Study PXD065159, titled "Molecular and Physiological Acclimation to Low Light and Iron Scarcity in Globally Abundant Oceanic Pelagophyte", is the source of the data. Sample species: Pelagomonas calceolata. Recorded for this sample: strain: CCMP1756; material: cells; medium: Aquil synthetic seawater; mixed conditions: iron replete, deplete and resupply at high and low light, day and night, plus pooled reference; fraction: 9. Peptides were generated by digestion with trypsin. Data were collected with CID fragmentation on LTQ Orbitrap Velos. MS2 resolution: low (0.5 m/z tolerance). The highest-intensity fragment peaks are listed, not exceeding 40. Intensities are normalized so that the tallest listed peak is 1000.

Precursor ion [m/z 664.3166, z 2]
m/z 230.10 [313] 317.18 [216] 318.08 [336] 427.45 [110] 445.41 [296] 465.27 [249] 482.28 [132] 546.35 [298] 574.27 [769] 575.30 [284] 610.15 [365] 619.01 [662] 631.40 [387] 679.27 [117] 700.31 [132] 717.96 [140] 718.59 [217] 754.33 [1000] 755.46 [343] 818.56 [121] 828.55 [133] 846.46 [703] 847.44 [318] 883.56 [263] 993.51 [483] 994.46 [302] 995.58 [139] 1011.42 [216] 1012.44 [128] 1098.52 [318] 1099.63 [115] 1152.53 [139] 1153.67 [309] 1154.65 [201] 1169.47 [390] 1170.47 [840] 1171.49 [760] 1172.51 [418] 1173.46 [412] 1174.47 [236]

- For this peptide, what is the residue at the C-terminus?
  R, arginine.

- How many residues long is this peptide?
  A total of 9 residues.

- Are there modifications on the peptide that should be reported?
  Yes, as follows: a TMT 6/10/11-plex tag on the N-terminus and carbamidomethylation on C8.

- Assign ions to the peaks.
  482.28: y3, 610.15: y4, 754.33: y6, 883.56: y7, 1011.42: y8, 317.18: b1, 445.41: b2, 574.27: b3, 631.40: b4, 718.59: b5, 846.46: b6, 993.51: b7, 1153.67: b8, 465.27: y3-17, 679.27: y5-18, 427.45: b2-18, 700.31: b5-18, 828.55: b6-18, 546.35: a3, 818.56: a6, 575.30: b3 13C, 755.46: y6 13C, 847.44: b6 13C, 994.46: b7 13C, 1012.44: y8 13C, 1154.65: b8 13C

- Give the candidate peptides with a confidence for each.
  {"(+229.16)-SQEGSQFC(+57.02)R": "near certain, 99%"}

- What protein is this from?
  Eukaryotic peptide chain release factor subunit 1 (PECAL_2P19350, A0A8J2SAF2), residues 411 to 419.

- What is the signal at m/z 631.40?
  At m/z 631.40: b4, corresponding to the first 4 residues (SQEG), charge 1+.

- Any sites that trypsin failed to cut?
  Missed cleavages: none.

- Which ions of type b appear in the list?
  b1, b2, b3, b4, b5, b6, b7 and b8.